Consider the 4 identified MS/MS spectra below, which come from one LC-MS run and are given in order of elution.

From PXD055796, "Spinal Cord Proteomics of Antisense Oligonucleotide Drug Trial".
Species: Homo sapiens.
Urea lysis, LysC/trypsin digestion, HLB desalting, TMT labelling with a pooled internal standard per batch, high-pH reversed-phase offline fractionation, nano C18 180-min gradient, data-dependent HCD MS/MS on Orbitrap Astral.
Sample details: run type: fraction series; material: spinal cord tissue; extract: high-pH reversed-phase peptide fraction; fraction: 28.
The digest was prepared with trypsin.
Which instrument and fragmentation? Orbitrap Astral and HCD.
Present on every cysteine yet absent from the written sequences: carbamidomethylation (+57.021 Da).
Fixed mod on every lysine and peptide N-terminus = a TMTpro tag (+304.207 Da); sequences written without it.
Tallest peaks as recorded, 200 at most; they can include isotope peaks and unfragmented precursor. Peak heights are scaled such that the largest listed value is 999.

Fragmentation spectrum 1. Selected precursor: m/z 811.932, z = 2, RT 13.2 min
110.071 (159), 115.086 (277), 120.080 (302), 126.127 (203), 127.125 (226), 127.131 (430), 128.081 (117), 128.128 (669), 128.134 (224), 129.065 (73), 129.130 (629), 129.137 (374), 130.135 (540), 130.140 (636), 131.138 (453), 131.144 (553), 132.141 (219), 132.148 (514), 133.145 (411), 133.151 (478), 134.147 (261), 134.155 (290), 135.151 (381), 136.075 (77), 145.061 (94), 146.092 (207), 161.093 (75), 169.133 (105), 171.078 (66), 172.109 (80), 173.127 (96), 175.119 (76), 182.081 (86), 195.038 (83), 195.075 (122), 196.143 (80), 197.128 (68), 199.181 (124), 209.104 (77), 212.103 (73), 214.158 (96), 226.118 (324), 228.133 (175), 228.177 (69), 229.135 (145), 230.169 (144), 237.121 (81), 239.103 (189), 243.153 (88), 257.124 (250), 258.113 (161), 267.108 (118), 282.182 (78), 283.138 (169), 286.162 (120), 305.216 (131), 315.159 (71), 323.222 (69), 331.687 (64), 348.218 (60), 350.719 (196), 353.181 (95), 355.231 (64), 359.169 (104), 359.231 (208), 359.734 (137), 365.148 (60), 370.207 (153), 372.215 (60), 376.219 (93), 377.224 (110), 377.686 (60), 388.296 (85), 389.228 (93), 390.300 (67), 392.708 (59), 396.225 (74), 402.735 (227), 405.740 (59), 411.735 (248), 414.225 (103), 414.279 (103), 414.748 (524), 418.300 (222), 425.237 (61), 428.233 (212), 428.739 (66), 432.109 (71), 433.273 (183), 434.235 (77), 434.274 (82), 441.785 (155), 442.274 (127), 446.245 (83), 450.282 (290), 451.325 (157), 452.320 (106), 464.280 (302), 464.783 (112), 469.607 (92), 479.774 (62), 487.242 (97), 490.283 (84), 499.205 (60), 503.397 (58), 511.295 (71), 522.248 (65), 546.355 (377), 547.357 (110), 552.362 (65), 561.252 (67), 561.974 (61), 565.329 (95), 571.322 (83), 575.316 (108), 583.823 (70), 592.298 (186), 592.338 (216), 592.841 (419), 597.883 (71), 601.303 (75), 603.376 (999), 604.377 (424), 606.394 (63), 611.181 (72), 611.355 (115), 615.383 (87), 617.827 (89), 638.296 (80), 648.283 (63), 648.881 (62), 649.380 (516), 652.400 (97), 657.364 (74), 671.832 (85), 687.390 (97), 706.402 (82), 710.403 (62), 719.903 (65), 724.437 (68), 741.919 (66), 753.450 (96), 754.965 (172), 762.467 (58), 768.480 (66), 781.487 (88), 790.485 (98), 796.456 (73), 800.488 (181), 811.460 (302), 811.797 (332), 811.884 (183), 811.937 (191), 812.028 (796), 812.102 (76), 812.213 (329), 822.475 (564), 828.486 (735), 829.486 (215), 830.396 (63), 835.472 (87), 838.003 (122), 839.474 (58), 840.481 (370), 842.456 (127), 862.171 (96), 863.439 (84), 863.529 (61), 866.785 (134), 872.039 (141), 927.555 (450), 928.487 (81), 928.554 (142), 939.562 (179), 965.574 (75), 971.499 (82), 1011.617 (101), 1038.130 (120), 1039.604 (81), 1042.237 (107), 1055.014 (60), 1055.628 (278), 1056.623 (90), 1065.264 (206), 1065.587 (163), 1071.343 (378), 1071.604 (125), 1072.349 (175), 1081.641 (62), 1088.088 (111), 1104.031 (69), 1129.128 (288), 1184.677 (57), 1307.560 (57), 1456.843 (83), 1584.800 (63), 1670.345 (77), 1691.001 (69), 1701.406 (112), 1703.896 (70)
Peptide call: LSFTSVGSITSGY
Confidence: 85%
Also possible: something else (15%)
Formula: C67[13C]7H116N14[15N]2O24
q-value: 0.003
From protein: Neurofilament light polypeptide (NEFL, P07196)
Order taken from the database: S2-F3, V6-S11
Peak annotations:
128.128,reporter
130.140,reporter
129.130,reporter
822.475,b5-18
131.144,reporter
130.135,reporter
132.148,reporter
133.151,reporter
131.138,reporter
127.131,reporter
133.145,reporter
135.151,reporter
129.137,reporter
840.481,b5
120.080,Imm-F
134.155,reporter
134.147,reporter
127.125,reporter
128.134,reporter
418.300,b1
132.141,reporter
126.127,reporter
811.937,precursor(2+)
239.103,y2
1065.587,b8-18
305.216,cleaved tag
652.400,b3
753.450,b4
182.081,y1
136.075,Imm-Y

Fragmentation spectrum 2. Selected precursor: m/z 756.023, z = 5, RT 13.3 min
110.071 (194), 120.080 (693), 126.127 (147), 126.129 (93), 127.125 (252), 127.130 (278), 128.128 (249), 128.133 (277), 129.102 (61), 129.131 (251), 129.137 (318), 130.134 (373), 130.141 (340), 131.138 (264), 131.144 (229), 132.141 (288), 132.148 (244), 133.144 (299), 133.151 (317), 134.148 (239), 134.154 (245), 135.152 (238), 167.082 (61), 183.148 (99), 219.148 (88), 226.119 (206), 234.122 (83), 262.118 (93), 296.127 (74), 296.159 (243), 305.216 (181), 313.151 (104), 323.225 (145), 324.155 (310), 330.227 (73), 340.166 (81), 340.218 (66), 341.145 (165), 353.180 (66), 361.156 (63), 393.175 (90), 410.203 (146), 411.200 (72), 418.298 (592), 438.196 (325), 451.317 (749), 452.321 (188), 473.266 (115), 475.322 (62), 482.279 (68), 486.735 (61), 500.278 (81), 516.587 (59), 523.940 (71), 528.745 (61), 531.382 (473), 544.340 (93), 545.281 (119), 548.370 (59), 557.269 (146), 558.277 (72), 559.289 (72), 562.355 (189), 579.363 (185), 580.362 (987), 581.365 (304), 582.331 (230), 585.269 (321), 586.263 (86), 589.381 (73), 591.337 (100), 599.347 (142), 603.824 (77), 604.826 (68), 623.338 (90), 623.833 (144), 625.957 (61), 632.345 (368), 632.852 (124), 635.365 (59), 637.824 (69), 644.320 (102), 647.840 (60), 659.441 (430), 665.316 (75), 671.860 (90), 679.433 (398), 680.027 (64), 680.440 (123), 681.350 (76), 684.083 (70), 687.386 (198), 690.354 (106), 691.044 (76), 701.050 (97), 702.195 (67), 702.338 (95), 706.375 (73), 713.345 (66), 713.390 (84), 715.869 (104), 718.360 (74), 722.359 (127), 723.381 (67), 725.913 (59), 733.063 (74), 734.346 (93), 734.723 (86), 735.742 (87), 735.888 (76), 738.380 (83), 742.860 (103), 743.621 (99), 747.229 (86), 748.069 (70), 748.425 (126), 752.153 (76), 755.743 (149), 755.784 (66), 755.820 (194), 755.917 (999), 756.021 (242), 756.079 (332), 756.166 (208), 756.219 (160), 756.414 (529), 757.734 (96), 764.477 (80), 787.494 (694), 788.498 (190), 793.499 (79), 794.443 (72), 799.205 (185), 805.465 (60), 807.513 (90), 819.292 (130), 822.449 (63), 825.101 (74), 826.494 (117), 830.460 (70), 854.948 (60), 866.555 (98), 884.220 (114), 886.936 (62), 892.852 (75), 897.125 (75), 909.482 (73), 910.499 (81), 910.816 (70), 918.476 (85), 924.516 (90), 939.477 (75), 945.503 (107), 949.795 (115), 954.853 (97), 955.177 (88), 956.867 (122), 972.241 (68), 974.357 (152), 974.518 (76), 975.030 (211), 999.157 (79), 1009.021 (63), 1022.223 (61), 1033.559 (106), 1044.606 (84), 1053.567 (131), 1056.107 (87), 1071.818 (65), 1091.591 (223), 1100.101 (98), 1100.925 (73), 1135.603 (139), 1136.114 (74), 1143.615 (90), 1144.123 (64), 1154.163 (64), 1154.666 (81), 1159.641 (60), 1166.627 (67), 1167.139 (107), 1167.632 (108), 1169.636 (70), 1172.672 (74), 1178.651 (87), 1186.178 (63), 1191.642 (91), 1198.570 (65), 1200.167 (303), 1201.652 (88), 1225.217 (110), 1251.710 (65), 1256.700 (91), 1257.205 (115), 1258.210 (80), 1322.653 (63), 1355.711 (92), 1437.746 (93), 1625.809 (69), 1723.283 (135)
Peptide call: LIQQPQNASM(+15.99)FVNRPALGILPPENFVEK at M+1
Confidence: 85%
Also possible: something else (15%)
Formula: C159[13C]14H278N40[15N]4O47S
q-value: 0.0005
From protein: 4-aminobutyrate aminotransferase, mitochondrial (ABAT, P80404)
Order taken from the database: P5-M10, F11-R14, P15-G18, P22-N24
Peak annotations:
580.362,y2
451.317,y1
787.494,b4
120.080,Imm-F
418.298,b1
756.414,precursor(5+) M+3
531.382,b2
659.441,b3
679.433,y3
130.134,reporter
632.345,y8(2+)
130.141,reporter
438.196,internal-PPEN
585.269,internal-PPENF
129.137,reporter
133.151,reporter
324.155,internal-PPE
581.365,y2 M+1
1200.167,b19(2+)
133.144,reporter
132.141,reporter
127.130,reporter
128.133,reporter
131.138,reporter
127.125,reporter
129.131,reporter
128.128,reporter
134.154,reporter
132.148,reporter
756.021,precursor(5+) M+1
134.148,reporter
135.152,reporter
131.144,reporter
226.119,internal-QP
755.820,precursor(5+)
788.498,b4 M+1
562.355,y2-18
452.321,y1 M+1
305.216,cleaved tag
341.145,internal-PEN
756.219,precursor(5+) M+2
126.127,reporter
623.833,y8-17(2+)
632.852,y8(2+) M+1
680.440,y3 M+1
826.494,y4
1257.205,b20(2+) M+1
1167.632,y7 M+1
866.555,b5-18
126.129,reporter
1437.746,y23-17(2+)
262.118,internal-NF
1191.642,b19-17(2+)
1256.700,b20(2+)
623.338,y8-18(2+)
1143.615,b18(2+)
234.122,internal-NF-28
974.518,b14(2+)
1172.672,y18(2+)
411.200,internal-PQNA
1166.627,y7
340.218,y3(2+)
1144.123,b18(2+) M+1

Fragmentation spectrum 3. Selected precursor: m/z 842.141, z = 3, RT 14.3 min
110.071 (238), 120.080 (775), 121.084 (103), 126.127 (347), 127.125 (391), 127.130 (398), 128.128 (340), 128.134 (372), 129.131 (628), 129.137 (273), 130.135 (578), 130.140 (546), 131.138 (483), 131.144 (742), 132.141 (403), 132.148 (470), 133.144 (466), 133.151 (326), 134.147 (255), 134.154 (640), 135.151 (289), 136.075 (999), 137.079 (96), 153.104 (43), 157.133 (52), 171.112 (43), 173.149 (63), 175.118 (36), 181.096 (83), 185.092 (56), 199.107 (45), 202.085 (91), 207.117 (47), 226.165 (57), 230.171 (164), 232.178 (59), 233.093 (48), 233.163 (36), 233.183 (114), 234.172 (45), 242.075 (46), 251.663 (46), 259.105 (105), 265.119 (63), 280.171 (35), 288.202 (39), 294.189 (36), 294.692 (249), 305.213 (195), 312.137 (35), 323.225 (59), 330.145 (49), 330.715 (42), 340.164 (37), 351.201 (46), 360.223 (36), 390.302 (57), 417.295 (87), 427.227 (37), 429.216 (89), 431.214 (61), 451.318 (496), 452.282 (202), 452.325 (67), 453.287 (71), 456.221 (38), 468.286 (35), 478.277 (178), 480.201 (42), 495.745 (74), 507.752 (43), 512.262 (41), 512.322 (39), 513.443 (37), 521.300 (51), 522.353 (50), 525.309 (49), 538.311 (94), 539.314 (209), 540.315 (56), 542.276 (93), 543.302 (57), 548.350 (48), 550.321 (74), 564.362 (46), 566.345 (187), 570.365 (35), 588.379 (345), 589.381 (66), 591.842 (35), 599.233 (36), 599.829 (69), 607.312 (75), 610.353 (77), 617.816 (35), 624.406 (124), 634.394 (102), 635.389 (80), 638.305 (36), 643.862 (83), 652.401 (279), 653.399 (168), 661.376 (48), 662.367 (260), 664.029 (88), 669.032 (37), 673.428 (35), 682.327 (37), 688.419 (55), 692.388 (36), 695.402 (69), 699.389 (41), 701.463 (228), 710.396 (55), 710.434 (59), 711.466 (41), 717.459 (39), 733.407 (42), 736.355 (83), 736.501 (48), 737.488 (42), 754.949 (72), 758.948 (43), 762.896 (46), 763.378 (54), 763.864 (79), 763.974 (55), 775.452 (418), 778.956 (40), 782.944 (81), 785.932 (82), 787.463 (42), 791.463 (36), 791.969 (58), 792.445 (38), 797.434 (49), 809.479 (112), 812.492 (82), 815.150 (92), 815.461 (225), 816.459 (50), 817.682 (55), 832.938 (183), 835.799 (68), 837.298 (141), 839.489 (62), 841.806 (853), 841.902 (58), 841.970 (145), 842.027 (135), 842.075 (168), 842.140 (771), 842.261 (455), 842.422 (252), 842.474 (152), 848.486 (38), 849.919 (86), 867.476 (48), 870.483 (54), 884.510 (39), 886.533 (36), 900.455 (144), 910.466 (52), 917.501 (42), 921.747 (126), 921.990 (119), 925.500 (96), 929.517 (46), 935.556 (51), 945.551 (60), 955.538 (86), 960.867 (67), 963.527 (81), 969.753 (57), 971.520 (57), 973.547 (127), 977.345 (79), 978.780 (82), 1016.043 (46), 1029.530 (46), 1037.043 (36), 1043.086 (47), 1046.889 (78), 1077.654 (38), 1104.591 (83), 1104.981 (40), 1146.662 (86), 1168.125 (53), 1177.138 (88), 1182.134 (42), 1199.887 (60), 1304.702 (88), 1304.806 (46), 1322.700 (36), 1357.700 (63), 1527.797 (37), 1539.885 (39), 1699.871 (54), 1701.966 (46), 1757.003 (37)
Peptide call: IEDLPTMVTLGNSFLHK at M+1
Confidence: 99%
Also possible: none close
Formula: C102[13C]14H189N23[15N]4O32S
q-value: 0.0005
From protein: von Willebrand factor (VWF, P04275)
Order taken from the database: I1-D3, P5-T6, V8-T9, L10-G11, S13-F14
Peak annotations:
841.806,precursor(3+)
120.080,Imm-F
131.144,reporter
134.154,reporter
129.131,reporter
130.135,reporter
130.140,reporter
451.318,y1
131.138,reporter
132.148,reporter
133.144,reporter
775.452,b4
132.141,reporter
127.130,reporter
127.125,reporter
128.134,reporter
126.127,reporter
588.379,y2
128.128,reporter
133.151,reporter
135.151,reporter
129.137,reporter
662.367,b3
134.147,reporter
294.692,y2(2+)
110.071,Imm-H
701.463,y3
305.213,cleaved tag
973.547,b6
259.105,internal-GNS
121.084,Imm-F M+1
429.216,internal-PTMV
1304.702,b9
955.538,b6-18
1104.591,b7
610.353,y8(2+)
835.799,precursor-18(3+)
452.325,y1 M+1
589.381,y2 M+1
945.551,a6
390.302,a1
226.165,y1(2+)
935.556,y5
525.309,y6(2+)
330.145,internal-PTM
1037.043,b16(2+)
312.137,internal-PTM-18
468.286,y5(2+)
570.365,y2-18

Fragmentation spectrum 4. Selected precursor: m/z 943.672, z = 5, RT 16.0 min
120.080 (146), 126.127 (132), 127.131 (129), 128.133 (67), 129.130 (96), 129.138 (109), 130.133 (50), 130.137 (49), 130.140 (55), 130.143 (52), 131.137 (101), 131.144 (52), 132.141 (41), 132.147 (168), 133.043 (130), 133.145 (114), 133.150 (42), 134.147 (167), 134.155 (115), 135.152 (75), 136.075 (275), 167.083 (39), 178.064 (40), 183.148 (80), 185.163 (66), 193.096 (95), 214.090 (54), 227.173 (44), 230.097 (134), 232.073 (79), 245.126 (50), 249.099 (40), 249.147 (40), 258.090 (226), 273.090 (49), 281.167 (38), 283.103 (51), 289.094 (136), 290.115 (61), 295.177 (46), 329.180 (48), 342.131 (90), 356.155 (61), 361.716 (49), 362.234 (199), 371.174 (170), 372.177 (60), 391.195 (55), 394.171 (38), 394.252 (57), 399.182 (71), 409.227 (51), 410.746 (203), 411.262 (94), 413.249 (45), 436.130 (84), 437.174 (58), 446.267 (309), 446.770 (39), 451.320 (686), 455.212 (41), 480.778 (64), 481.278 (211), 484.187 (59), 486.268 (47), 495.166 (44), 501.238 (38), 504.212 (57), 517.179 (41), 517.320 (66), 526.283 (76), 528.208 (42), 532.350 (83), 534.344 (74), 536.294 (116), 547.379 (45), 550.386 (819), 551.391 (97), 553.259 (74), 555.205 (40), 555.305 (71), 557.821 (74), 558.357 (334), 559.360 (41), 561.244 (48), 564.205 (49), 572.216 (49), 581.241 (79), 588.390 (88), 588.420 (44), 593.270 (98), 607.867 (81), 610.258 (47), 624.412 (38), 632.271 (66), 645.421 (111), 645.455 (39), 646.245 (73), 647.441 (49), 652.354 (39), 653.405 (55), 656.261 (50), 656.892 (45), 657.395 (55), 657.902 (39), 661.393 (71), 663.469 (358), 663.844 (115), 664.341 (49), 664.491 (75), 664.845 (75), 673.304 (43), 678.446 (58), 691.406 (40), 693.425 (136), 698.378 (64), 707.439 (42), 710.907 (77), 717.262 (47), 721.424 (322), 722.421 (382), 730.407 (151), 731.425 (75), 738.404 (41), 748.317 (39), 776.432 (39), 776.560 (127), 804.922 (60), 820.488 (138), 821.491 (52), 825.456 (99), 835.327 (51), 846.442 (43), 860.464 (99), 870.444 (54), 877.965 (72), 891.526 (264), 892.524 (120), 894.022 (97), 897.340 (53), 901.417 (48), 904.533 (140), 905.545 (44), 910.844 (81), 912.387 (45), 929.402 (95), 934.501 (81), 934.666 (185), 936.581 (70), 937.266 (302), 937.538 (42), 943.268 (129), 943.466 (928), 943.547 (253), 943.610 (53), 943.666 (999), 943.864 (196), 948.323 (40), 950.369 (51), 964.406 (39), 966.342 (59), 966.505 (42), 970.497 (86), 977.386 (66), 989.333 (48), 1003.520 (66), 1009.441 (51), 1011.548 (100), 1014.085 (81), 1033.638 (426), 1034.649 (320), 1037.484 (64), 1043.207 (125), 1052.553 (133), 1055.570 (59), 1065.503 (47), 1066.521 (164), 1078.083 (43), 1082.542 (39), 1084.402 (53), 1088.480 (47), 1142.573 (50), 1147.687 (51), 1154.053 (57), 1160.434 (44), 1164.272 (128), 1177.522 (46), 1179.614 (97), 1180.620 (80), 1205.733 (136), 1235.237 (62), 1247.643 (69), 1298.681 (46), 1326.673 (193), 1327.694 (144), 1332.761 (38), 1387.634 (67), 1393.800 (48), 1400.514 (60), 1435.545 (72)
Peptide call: GPVYVACQFPISLLQACSGMNDPDFGYSQGNPCILVK at M+3
Confidence: 85%
Also possible: something else (15%)
Formula: C197[13C]14H326N48[15N]4O61S4
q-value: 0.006
From protein: Sodium/potassium-transporting ATPase subunit beta-3 (ATP1B3, P54709)
Order taken from the database: P2-V3, C7-Q8, P10-S28, Q29-G30
Peak annotations:
550.386,y2
451.320,y1
1033.638,y6
722.421,b4 M+1
663.469,y3
558.357,b3
721.424,b4
1034.649,y6 M+1
136.075,Imm-Y
891.526,b6
362.234,b1
1326.673,b9
371.174,internal-PCI
132.147,reporter
134.147,reporter
120.080,Imm-F
820.488,b5
693.425,a4
126.127,reporter
133.043,Imm-C(cam)
127.131,reporter
776.560,y4
892.524,b6 M+1
134.155,reporter
133.145,reporter
129.138,reporter
131.137,reporter
551.391,y2 M+1
1179.614,b8
129.130,reporter
411.262,internal-PISL
436.130,internal-CSGM
1180.620,b8 M+1
135.152,reporter
936.581,y5
128.133,reporter
517.320,y6(2+)
372.177,internal-PCI M+1
130.140,reporter
821.491,b5 M+1
131.144,reporter
130.143,reporter
1147.687,y7
130.133,reporter
130.137,reporter
486.268,internal-QFPI
1298.681,a9
133.150,reporter
559.360,b3 M+1
132.141,reporter
1332.761,y9